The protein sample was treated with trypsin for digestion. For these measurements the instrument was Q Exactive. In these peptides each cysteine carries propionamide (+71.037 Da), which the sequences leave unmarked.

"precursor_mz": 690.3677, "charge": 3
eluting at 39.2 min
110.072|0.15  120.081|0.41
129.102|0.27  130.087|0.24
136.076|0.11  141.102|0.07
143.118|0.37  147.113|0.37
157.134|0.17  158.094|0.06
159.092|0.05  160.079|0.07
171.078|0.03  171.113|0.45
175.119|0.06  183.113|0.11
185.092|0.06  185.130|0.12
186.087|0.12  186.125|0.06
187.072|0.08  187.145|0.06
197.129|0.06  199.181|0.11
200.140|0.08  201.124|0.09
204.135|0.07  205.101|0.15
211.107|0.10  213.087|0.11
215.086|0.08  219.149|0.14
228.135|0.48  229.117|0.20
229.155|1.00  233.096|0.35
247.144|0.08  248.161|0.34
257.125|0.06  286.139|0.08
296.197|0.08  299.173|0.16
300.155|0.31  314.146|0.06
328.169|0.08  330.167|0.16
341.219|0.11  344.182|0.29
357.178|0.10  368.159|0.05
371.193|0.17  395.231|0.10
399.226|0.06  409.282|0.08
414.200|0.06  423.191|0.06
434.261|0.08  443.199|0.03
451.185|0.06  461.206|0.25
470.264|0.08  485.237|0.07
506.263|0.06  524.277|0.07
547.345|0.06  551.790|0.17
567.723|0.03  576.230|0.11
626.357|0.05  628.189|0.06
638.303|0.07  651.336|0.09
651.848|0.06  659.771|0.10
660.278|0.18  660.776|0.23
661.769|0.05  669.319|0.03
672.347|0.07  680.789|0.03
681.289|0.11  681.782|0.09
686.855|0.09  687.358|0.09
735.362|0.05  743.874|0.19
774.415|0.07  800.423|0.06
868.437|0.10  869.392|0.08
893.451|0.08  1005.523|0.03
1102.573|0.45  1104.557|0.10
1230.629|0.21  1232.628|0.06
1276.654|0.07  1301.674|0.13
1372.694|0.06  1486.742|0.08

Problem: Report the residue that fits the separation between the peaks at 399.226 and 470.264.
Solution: Between the peaks lies a gap of 71.038, matching alanine (A), for which the residue mass is 71.037.

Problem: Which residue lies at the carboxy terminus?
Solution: Lysine, i.e. K.

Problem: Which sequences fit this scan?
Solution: VAIDAINAAGAPHCFLSVTK - near certain

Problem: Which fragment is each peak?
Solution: 110.072 is H immonium, 120.081 is F immonium, 129.102 is y1-H2O, 130.087 is y1-NH3, 143.118 is a2, 147.113 is y1, 171.113 is b2, 248.161 is y2, 257.125 is internal-NAA, 299.173 is internal-AIN, 300.155 is internal-AID, 314.146 is internal-NAAG, 371.193 is internal-AIDA, 399.226 is b4, 414.200 is internal-DAIN, 434.261 is y4, 470.264 is b5, 547.345 is y5, 551.790 is y9++, 651.336 is y12++, 669.319 is internal-PHCFL, 686.855 is y13++, 687.358 is y13++ iso1, 735.362 is y14-NH3++, 743.874 is y14++, 800.423 is y15++, 893.451 is y17++, 1005.523 is y8, 1102.573 is y9, 1230.629 is y11, 1301.674 is y12, 1372.694 is y13, 1486.742 is y14

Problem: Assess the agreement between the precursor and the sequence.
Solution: The calculated m/z equals 690.3665; accordingly, the error equals +1.8 ppm.

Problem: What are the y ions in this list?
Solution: y1, y2, y4, y5, y8, y9, y11, y12, y13, y14, y15 and y17.

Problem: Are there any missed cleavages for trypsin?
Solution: None present.